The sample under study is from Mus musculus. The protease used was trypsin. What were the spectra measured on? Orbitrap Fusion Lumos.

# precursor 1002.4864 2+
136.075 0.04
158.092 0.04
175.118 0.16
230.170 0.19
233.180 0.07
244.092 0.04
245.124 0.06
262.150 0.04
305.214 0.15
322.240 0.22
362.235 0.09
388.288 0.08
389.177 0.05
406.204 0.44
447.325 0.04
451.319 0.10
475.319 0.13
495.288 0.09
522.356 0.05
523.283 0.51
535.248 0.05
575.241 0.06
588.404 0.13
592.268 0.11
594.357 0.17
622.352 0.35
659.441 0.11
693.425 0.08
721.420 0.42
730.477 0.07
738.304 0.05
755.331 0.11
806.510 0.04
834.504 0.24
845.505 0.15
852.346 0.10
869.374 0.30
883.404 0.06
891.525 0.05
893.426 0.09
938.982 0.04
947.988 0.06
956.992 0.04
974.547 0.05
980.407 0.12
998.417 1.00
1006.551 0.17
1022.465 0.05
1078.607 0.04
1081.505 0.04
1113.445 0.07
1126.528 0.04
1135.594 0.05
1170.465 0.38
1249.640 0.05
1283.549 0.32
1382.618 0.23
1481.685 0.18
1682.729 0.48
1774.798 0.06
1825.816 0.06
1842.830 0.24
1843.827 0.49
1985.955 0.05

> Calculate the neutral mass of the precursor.
2002.958 Da, calculated as (m/z − 1.00728) × 2.

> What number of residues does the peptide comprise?
Its length is 15 residues.

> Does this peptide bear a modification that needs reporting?
Yes, as follows: a TMTpro tag on the N-terminus and dioxidation on W1.

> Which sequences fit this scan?
[TMTpro]-W[Dioxidation]VVIGDENYGEGSSR
Confidence in the match: highly likely, 90%
Not ruled out: -

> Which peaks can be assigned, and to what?
998.417: y9, 523.283: b1, 406.204: y4, 721.420: b3, 1170.465: y11, 622.352: b2, 1283.549: y12, 869.374: y8, 834.504: b4, 1382.618: y13, 1481.685: y14, 594.357: a2, 1006.551: b6, 175.118: y1, 305.214: tag ion, 980.407: y9-18, 755.331: y7, 592.268: y6, 852.346: y8-17, 495.288: a1, 693.425: a3, 1113.445: y10, 575.241: y6-17, 245.124: y2-17, 1135.594: b7, 389.177: y4-17, 891.525: b5, 738.304: y7-17, 1249.640: b8, 535.248: y5, 262.150: y2, 158.092: y1-17, 136.075: imm Y, 806.510: a4, 244.092: internal EN

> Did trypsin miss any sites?
None present.